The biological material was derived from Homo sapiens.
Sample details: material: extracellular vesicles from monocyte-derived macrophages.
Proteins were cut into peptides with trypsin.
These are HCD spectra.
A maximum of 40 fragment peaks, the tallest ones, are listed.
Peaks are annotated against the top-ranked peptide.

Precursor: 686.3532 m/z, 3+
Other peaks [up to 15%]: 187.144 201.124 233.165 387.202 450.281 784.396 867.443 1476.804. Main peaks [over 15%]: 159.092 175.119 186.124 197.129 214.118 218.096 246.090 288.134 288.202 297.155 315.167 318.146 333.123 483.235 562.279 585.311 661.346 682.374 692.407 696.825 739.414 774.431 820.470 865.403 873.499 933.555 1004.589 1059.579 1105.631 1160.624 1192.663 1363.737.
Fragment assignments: y1 = 175.119 | y3 = 450.281 | y5 = 692.407 | y6 = 820.470 | y7 = 933.555 | y8 = 1004.589 | y9 = 1105.631 | y10 = 1192.663 | y12 = 1363.737 | y12 2+ = 682.374 | y13 = 1476.804 | b2 = 246.090 | b3 = 333.123 | b8 = 865.403 | a2 = 218.096
Putative IDs:
* [+43.0058]-MASTFIGNSTAIQELFKR, probability 99%
Modifications: carbamylation on the N-terminus
Formula: C90H145N25O28S
Calculated mass: 2056.0412 Da
Precursor error: -1.6 ppm
Share of listed intensity explained: 42%
Backbone bonds with an ion: 12 of 17
Neutral mass: 2056.038 Da